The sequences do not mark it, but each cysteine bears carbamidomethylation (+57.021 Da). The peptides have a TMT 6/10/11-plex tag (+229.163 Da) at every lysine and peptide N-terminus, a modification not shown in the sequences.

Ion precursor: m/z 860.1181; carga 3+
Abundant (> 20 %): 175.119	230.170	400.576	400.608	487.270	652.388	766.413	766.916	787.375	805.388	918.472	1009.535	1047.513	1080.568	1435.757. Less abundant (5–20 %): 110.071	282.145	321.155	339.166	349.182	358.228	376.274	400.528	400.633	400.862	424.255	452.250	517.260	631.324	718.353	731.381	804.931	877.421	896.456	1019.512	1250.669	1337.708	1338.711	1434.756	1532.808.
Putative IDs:
- QESGSSLEPPSGLALEDGAHVLR - firm
Observed mass: 2577.332 Da; Order not shown by the fragments: S3-G4, S11-L13, E16-D17, G18-L22
Peak labels: 110.071 is imm H, 175.119 is y1, 230.170 is intact tag, 282.145 is PPS internal, 339.166 is PPSG internal, 358.228 is b1, 452.250 is PPSGL internal, 487.270 is b2, 631.324 is b4, 652.388 is y6, 718.353 is b5, 766.413 is y15++, 766.916 is y15++ iso1, 787.375 is b6-H2O, 805.388 is b6, 896.456 is y8, 918.472 is b7, 1009.535 is y9, 1019.512 is a8, 1047.513 is b8, 1080.568 is y10, 1337.708 is y13, 1434.756 is y14, 1435.757 is y14 iso1

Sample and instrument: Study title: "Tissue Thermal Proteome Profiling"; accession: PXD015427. The origin of the sample is Rattus norvegicus. The enzyme used for digestion was trypsin. Spectra were recorded on Q Exactive using HCD fragmentation.